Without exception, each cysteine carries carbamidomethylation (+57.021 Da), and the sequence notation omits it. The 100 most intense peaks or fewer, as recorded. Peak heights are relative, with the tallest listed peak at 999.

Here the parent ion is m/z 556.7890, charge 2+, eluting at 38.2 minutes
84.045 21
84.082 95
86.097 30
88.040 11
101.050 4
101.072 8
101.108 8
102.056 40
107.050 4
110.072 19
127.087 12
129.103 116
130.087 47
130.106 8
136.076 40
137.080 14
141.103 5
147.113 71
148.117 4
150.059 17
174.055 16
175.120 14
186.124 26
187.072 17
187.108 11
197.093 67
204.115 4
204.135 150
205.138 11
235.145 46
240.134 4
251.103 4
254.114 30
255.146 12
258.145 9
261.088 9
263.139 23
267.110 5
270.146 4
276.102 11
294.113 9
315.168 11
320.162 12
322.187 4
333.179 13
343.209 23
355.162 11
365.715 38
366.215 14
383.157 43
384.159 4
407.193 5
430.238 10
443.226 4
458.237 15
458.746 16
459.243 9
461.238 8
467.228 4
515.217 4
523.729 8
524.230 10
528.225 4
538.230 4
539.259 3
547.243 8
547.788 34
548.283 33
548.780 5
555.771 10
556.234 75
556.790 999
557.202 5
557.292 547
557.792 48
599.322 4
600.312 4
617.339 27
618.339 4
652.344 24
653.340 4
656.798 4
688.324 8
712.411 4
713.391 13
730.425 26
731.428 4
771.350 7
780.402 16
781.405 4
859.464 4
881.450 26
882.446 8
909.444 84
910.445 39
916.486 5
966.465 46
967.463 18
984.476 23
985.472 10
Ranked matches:
1. VN(-17.03)GELRQEGK (75%)
Neutral mass: 1111.563 Da
Fragment assignments: imm E-18 at 84.05, imm K-17 at 84.08, imm L/I at 86.10, imm Q at 101.07, imm K at 101.11, imm E at 102.06, y1-18 at 129.10, y1-17 at 130.09, y1-18 iso1 at 130.11, y1 at 147.11, y1 iso1 at 148.12, y2-18 at 186.12, int. GE at 187.07, y2-17 at 187.11, b2 at 197.09, y2 at 204.14, y2 iso1 at 205.14, b3 at 254.11, y3-18 at 315.17, y3 at 333.18, a4 at 355.16, y6(2+) at 365.72, y6(2+) iso1 at 366.22, b4 at 383.16, b4 iso1 at 384.16, y7(2+) at 430.24, y4-18 at 443.23, y8(2+) at 458.75, y8(2+) iso1 at 459.24, y4 at 461.24, p-18(2+) at 547.79, p(2+) at 556.79, p(2+) iso1 at 557.29, p(2+) iso2 at 557.79, y5-18 at 599.32, y5-17 at 600.31, y5 at 617.34, y5 iso1 at 618.34, b6 at 652.34, y6-18 at 712.41, y6-17 at 713.39, y6 at 730.43, y6 iso1 at 731.43, b7 at 780.40, b7 iso1 at 781.41, y7 at 859.46, a8 at 881.45, a8 iso1 at 882.45, b8 at 909.44, b8 iso1 at 910.45, y8 at 916.49, b9 at 966.47, b9 iso1 at 967.46

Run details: The analysed material came from Mus musculus. Recorded for this sample: material: primary hepatocytes; genotype: liver-specific Cluh knockout. Digestion was done with trypsin. Mass spectrometer: Q Exactive. Fragmentation method: HCD.